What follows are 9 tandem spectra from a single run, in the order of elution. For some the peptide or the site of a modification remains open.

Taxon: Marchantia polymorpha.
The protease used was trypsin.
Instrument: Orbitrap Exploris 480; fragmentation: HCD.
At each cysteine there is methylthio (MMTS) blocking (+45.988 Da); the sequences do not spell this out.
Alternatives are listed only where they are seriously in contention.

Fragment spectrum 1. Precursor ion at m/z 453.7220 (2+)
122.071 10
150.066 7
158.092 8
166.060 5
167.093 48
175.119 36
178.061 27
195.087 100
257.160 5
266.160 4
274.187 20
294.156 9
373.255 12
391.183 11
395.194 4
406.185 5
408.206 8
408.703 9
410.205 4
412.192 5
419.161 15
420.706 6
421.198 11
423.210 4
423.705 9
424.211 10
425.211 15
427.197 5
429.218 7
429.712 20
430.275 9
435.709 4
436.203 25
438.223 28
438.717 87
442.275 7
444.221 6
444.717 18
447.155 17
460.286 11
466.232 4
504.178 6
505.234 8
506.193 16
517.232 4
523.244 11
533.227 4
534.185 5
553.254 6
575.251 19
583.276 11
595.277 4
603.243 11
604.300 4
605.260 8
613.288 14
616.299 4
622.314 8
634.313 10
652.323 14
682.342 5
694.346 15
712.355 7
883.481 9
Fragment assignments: 175.119 = y1 +R, 274.187 = y2 +V, 373.255 = y3 +V, 460.286 = y4 +S, 613.288 = y5 +E[Cation:Al], 712.355 = y6 +V, 425.211 = y7++ +H, 195.087 = b2 +GH, 294.156 = b3 +V, 447.155 = b4 +E[Cation:Al], 534.185 = b5 +S, 158.092 = y1-NH3, 257.160 = y2-NH3, 442.275 = y4-H2O, 595.277 = y5-H2O, 694.346 = y6-H2O, 167.093 = a2, 266.160 = a3, 419.161 = a4, 506.193 = a5, 444.717 = parent-H2O++
Assignment: GHVESVVR with an aluminium ion in place of three protons (+23.958 Da); the site is not settled
Probability: 90%
Precursor neutral mass: 905.429 Da

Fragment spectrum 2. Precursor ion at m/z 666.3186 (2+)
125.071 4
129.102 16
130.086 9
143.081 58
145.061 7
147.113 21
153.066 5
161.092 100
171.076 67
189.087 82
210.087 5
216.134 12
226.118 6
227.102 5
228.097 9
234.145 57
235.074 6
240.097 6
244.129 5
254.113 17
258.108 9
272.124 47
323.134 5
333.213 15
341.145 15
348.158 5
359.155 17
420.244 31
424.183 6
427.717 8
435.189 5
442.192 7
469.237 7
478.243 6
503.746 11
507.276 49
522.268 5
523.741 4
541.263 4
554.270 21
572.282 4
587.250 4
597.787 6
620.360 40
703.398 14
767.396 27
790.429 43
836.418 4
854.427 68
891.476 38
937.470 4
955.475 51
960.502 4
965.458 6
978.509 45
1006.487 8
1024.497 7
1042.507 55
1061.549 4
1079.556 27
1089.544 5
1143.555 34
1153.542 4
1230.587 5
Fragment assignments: 147.113 = y1 +K, 234.145 = y2 +S, 333.213 = y3 +V, 420.244 = y4 +S, 507.276 = y5 +S, 620.360 = y6 +L, 767.396 = y7 +M[Oxidation], 854.427 = y8 +S, 427.717 = y8++, 955.475 = y9 +T, 478.243 = y9++, 1042.507 = y10 +S, 1143.555 = y11 +T, 572.282 = y11++, 1230.587 = y12 +S, 189.087 = b2 +TS, 129.102 = y1-H2O, 130.086 = y1-NH3, 216.134 = y2-H2O, 703.398 = y7-CH4SO, 790.429 = y8-CH4SO, 836.418 = y8-H2O, 891.476 = y9-CH4SO, 937.470 = y9-H2O, 469.237 = y9-H2O++, 978.509 = y10-CH4SO, 1024.497 = y10-H2O, 1079.556 = y11-CH4SO, 171.076 = b2-H2O, 272.124 = b3-H2O, 359.155 = b4-H2O, 161.092 = a2, 235.074 = int. SM[Oxidation], 348.158 = int. SM[Oxidation]L, 435.189 = int. SM[Oxidation]LS
Assignment: TSTSTSM[Oxidation]LSSVSK
Probability: 99%
Modified residues: oxidation on M7
Chemical formula: C52H94N14O24S
Bond coverage: 12 of 12
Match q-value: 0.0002
From protein: Lipoyl-binding domain-containing protein (AXG93_1335s1120, A0A176W7L6)
Taxon: Marchantia polymorpha
Precursor neutral mass: 1330.623 Da

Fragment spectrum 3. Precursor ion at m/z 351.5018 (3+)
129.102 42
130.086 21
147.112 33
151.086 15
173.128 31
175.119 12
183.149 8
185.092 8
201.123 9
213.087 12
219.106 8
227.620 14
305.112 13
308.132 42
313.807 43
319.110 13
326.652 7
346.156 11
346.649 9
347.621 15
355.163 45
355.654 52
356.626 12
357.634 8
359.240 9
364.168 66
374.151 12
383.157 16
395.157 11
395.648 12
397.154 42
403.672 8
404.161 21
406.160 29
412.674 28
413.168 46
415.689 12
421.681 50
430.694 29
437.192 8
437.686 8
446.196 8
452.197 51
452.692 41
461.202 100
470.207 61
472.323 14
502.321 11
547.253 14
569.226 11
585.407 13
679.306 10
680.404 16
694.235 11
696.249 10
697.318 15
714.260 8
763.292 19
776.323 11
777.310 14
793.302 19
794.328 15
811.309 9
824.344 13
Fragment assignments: 147.112 = y1 +K, 364.168 = y7++, 421.681 = y8++ +D, 470.207 = y9++ +P, 313.807 = y9+++, 129.102 = y1-H2O, 130.086 = y1-NH3, 326.652 = y6-H2O++, 355.163 = y7-H2O++, 355.654 = y7-NH3++, 824.344 = y8-H2O, 412.674 = y8-H2O++, 413.168 = y8-NH3++, 461.202 = y9-H2O++, 183.149 = a2
Assignment: LPDGSEVAVK, carrying a calcium ion in place of two protons (+37.947 Da) at an undetermined site
Probability: 40%
Precursor neutral mass: 1051.484 Da

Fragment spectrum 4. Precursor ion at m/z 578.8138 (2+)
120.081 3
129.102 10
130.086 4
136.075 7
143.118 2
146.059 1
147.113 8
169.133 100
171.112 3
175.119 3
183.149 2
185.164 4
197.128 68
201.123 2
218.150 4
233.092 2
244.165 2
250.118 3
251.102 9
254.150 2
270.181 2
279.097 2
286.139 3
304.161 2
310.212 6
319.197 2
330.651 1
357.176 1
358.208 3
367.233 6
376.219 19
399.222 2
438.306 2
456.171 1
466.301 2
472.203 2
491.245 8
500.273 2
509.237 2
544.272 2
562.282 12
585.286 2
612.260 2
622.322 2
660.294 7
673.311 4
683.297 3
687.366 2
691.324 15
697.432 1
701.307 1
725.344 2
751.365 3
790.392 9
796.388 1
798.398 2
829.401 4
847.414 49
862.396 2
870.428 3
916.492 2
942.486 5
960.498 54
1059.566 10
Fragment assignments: 147.113 = y1 +K, 218.150 = y2 +A, 319.197 = y3 +T, 376.219 = y4 +G, 491.245 = y5 +D, 562.282 = y6 +A, 691.324 = y7 +E, 790.392 = y8 +V, 847.414 = y9 +G, 960.498 = y10 +I, 1059.566 = y11 +V, 197.128 = b2 +PV, 310.212 = b3 +I, 367.233 = b4 +G, 466.301 = b5 +V, 129.102 = y1-H2O, 130.086 = y1-NH3, 201.123 = y2-NH3, 358.208 = y4-H2O, 544.272 = y6-H2O, 673.311 = y7-H2O, 829.401 = y9-H2O, 942.486 = y10-H2O, 169.133 = a2, 438.306 = a5, 143.118 = int. IG-CO, 171.112 = int. IG, 270.181 = int. VIG, 286.139 = int. GVE, 357.176 = int. GVEA, 399.222 = int. IGVE
Assignment: PVIGVEADGTAK
Probability: 99%
Modified residues: none
Chemical formula: C50H85N13O18
Bond coverage: 11 of 11
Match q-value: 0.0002
Precursor neutral mass: 1155.613 Da

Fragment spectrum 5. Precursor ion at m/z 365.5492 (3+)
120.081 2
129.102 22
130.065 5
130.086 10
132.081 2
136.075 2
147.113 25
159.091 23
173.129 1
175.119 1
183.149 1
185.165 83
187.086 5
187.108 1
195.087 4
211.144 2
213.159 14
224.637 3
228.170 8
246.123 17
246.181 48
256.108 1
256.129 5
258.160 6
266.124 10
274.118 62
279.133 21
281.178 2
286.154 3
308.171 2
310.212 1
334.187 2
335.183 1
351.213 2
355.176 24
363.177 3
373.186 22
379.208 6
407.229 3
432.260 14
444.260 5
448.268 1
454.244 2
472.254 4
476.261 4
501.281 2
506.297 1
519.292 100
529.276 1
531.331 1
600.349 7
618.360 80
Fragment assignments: 279.133 = y2 +PY, 407.229 = y3 +K, 506.297 = y4 +V, 266.124 = b3 +AGH, 379.208 = b4 +L, 476.261 = b5 +P, 351.213 = a4, 448.268 = a5, 136.075 = imm(Y)
Assignment: AGHLPLVKPY
Probability: 90%
Modified residues: none
Chemical formula: C53H83N13O12
Bond coverage: 6 of 9
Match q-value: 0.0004
From protein: Clathrin heavy chain (AXG93_2402s1260, A0A176VTJ1)
Taxon: Marchantia polymorpha
Precursor neutral mass: 1093.626 Da
Specificity: one end was not made by the enzyme

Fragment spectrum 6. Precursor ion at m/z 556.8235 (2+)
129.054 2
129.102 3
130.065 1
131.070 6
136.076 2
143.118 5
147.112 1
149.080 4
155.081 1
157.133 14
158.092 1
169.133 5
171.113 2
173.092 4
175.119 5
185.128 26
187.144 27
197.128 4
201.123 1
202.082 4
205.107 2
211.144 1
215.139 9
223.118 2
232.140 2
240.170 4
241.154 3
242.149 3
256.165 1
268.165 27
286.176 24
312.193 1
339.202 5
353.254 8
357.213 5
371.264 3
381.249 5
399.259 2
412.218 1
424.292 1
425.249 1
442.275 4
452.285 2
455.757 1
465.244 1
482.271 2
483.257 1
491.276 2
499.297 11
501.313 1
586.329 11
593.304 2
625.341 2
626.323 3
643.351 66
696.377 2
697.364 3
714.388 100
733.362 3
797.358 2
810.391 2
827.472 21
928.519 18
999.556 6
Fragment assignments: 175.119 = y1 +R, 232.140 = y2 +G, 442.275 = y4 +PL, 499.297 = y5 +G, 586.329 = y6 +S, 643.351 = y7 +G, 714.388 = y8 +A, 827.472 = y9 +I, 928.519 = y10 +T, 999.556 = y11 +A, 185.128 = b2 +LA, 286.176 = b3 +T, 399.259 = b4 +I, 158.092 = y1-NH3, 425.249 = y4-NH3, 482.271 = y5-NH3, 625.341 = y7-H2O, 626.323 = y7-NH3, 696.377 = y8-H2O, 697.364 = y8-NH3, 455.757 = y10-H2O++, 491.276 = y11-H2O++, 268.165 = b3-H2O, 381.249 = b4-H2O, 452.285 = b5-H2O, 157.133 = a2, 371.264 = a4, 143.118 = int. LG-CO, 155.081 = int. GP, 171.113 = int. LG, 173.092 = int. AT, 187.144 = int. TI-CO, 197.128 = int. TI-H2O, 202.082 = int. GSG, 211.144 = int. PL, 215.139 = int. TI, 242.149 = int. IAG, 357.213 = int. ATIA
Assignment: LATIAGSGPLGR
Probability: 99%
Modified residues: none
Chemical formula: C48H85N15O15
Bond coverage: 10 of 11
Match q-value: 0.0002
Precursor neutral mass: 1111.632 Da
Specificity: one end was not made by the enzyme

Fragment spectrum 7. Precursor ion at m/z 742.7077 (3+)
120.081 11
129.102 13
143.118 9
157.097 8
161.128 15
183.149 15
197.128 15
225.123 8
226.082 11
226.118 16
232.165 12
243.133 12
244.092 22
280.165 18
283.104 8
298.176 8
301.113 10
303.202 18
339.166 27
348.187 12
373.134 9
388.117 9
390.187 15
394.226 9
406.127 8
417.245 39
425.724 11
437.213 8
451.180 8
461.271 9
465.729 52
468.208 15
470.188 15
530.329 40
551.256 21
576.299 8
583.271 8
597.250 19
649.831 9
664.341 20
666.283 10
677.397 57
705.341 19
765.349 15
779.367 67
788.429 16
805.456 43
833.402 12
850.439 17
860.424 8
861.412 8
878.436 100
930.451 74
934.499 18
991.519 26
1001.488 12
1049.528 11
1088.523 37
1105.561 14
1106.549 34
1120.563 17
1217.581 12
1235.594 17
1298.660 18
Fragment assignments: 991.519 = y18++, 244.092 = b2 +QD, 666.283 = b6, 765.349 = b7 +V, 878.436 = b8 +L, 129.102 = y1-H2O, 226.082 = b2-H2O, 860.424 = b8-H2O, 861.412 = b8-NH3, 850.439 = a8
Assignment: QDHVDAVLGLM[Oxidation]DRLGHPAHK isolated at M+1
Probability: 35%
Precursor neutral mass: 2225.101 Da (M+1 peak)

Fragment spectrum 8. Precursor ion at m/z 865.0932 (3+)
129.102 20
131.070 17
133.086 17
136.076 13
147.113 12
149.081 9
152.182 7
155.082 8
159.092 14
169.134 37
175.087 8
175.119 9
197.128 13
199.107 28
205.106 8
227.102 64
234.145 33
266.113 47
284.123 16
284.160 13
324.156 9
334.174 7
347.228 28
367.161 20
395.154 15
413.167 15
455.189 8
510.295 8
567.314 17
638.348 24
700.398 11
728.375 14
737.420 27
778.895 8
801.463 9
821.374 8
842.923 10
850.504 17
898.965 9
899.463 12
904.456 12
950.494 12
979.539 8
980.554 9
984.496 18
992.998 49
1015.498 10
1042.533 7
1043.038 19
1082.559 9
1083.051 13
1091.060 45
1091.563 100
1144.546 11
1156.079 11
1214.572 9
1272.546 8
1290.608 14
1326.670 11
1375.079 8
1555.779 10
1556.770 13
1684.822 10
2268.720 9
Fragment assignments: 147.113 = y1 +K, 234.145 = y2 +S, 347.228 = y3 +L, 510.295 = y4 +Y, 567.314 = y5 +G, 284.160 = y5++, 638.348 = y6 +A, 737.420 = y7 +V, 850.504 = y8 +I, 1326.670 = y12, 1555.779 = y15 +TAG, 898.965 = y17++ +LQ, 992.998 = y19++ +ST, 1042.533 = y20++ +V, 1091.060 = y21++ +P, 284.123 = b3 +EGP, 413.167 = b4 +E, 129.102 = y1-H2O, 984.496 = y9-NH3, 1082.559 = y21-NH3++, 266.113 = b3-H2O, 395.154 = b4-H2O, 155.082 = int. GP, 169.134 = int. PV-CO, 197.128 = int. PV, 199.107 = int. PE-CO, 227.102 = int. PE, 324.156 = int. PEP, 334.174 = int. GYL, 136.076 = imm(Y), 899.463 = y17++ 13C, 1091.563 = y21++ 13C, 1556.770 = y15 13C
Assignment: EGPEPVSTLQTAGPNNEIVAGYLSK plus a sodium ion in place of a proton (+21.982 Da), site not determined
Probability: 90%
From protein: dynamin GTPase (AXG93_1838s1110, A0A176WGT2)
Taxon: Marchantia polymorpha
Precursor neutral mass: 2592.258 Da

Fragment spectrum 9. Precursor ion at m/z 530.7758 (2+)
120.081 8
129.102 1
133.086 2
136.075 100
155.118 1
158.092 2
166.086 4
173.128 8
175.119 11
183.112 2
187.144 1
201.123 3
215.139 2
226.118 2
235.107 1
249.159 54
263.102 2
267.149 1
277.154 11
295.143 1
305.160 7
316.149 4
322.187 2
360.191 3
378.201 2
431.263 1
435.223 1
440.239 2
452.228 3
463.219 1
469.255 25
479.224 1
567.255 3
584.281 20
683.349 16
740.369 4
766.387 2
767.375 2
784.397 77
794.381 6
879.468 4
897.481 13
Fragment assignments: 175.119 = y1 +R, 322.187 = y2 +F, 469.255 = y3 +F, 584.281 = y4 +D, 683.349 = y5 +V, 784.397 = y6 +T, 897.481 = y7 +L, 277.154 = b2 +YL, 378.201 = b3 +T, 158.092 = y1-NH3, 305.160 = y2-NH3, 452.228 = y3-NH3, 567.255 = y4-NH3, 766.387 = y6-H2O, 767.375 = y6-NH3, 879.468 = y7-H2O, 440.239 = y7-H2O++, 360.191 = b3-H2O, 249.159 = a2, 173.128 = int. TV-CO, 183.112 = int. TV-H2O, 187.144 = int. LT-CO, 201.123 = int. TV, 215.139 = int. LT, 235.107 = int. DF-CO, 263.102 = int. DF, 267.149 = int. FF-CO, 295.143 = int. FF, 316.149 = int. TVD, 463.219 = int. TVDF, 120.081 = imm(F), 136.075 = imm(Y)
Assignment: YLTVDFFR
Probability: 99%
Modified residues: none
Chemical formula: C52H73N11O13
Bond coverage: 7 of 7
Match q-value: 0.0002
Precursor neutral mass: 1059.537 Da
Specificity: one end was not made by the enzyme